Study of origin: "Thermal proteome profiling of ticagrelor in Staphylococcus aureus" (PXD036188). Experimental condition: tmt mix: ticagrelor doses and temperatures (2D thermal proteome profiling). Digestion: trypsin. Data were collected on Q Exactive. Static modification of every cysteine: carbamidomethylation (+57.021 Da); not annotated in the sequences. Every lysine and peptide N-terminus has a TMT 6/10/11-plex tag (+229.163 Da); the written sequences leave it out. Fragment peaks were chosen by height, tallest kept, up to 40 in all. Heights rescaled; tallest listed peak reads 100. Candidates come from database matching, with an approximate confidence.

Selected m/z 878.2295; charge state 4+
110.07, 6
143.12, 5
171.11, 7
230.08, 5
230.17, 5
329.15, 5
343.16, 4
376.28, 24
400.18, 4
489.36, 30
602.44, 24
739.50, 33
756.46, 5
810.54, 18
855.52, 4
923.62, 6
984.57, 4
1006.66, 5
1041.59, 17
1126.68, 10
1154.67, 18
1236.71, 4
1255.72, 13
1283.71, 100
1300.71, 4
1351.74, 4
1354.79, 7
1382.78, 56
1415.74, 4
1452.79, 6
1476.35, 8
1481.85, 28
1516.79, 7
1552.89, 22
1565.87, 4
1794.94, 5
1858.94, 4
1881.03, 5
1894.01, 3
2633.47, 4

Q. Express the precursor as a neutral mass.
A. Neutral mass: 3508.889 Da; formula: (m/z − 1.00728) × 4.

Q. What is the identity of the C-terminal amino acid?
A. Lysine, i.e. K.

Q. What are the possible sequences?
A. {"RIQEVEGLEVVAVNDLTDDDM[+15.9949]LAHLLK": "99%"}

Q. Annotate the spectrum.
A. 110.07 H immonium, 143.12 GL-CO internal, 171.11 GL internal, 230.08 ND internal, 230.17 whole tag, 329.15 VND internal, 343.16 NDL internal, 376.28 y1, 400.18 AVND internal, 489.36 y2, 602.44 y3, 739.50 y4, 756.46 b4, 810.54 y5, 855.52 b5, 923.62 y6, 984.57 b6, 1006.66 y7-CH4SO, 1041.59 b7, 1126.68 a8, 1154.67 b8, 1236.71 y9-CH4SO, 1255.72 a9, 1283.71 b9, 1300.71 y9, 1351.74 y10-CH4SO, 1354.79 a10, 1382.78 b10, 1415.74 y10, 1452.79 y11-CH4SO, 1481.85 b11, 1516.79 y11, 1552.89 b12, 1565.87 y12-CH4SO, 1794.94 y14-CH4SO, 1858.94 y14, 1881.03 b15, 1894.01 y15-CH4SO

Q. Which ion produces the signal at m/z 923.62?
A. The peak at m/z 923.62 comes from y6, that is, the last 6 residues (LAHLLK), charge 1+.

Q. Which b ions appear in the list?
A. b4, b5, b6, b7, b8, b9, b10, b11, b12 and b15.

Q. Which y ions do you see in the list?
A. y1, y2, y3, y4, y5, y6, y9, y10, y11 and y14.

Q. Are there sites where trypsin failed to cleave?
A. 1: after R1.